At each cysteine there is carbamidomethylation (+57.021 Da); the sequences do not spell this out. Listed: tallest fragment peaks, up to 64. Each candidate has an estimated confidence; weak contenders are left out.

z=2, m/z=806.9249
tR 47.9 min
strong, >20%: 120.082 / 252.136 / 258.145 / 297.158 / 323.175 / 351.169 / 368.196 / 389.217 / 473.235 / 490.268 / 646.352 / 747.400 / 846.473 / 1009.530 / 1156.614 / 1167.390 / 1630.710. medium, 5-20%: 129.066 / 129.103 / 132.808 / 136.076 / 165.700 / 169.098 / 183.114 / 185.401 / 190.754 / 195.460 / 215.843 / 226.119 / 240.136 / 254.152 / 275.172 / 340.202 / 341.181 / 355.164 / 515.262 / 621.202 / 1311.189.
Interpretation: ASVGAAFYVTGVTNQK
Reliability: firm
Mods: none
Monoisotopic mass: 1611.8257 Da
Intensity explained: 60%
Bonds covered: 9 of 15
Organism: Homo sapiens
Neutral mass: 1611.835 Da
Fragment matches: 120.082 [imm(F)] | 129.066 [internal-GA] | 129.103 [y1-H2O] | 136.076 [imm(Y)] | 240.136 [b3-H2O] | 258.145 [b3] | 275.172 [y2] | 297.158 [b4-H2O] | 368.196 [b5-H2O] | 389.217 [y3] | 473.235 [y4-NH3] | 490.268 [y4] | 646.352 [y6] | 747.400 [y7] | 846.473 [y8] | 1009.530 [y9] | 1156.614 [y10]

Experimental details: The sample was sourced from Homo sapiens. The method of fragmentation was HCD.